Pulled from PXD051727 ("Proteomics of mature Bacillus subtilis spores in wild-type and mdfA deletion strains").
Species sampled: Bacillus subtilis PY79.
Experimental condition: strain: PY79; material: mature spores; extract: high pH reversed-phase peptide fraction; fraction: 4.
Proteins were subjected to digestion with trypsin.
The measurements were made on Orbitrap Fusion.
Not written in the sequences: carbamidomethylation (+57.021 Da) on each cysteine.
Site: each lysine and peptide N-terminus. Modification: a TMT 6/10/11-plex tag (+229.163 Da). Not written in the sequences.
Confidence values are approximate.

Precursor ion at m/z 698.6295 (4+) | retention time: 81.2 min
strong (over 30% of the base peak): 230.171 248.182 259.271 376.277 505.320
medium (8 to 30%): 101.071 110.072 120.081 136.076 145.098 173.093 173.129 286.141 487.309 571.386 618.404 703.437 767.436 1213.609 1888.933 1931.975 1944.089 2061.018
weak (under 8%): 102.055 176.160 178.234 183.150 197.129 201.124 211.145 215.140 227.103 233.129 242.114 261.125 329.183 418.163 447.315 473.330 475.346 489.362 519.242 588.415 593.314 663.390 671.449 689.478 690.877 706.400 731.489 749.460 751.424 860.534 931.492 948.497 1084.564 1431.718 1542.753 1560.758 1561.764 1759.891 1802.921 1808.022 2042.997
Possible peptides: {"TASLQAFEHQSYPLEELIEK": "90%"}
Modifications: only the fixed ones; Molecular formula: C121[13C]8H201N27[15N]2O39; Share of listed intensity explained: 42%; Cleavages seen: 6 of 19; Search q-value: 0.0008; Organism: Bacillus subtilis; Stretches of unproven order: T1-L14
Fragment annotation: 376.277 = y1 | 505.320 = y2 | 618.404 = y3 | 731.489 = y4 | 860.534 = y5 | 1802.921 = b14 | 1931.975 = b15 | 2061.018 = b16 | 487.309 = y2-H2O | 2042.997 = b16-H2O | 329.183 = int. SLQ | 101.071 = immonium Q | 102.055 = immonium E | 110.072 = immonium H | 120.081 = immonium F | 136.076 = immonium Y | 230.171 = intact tag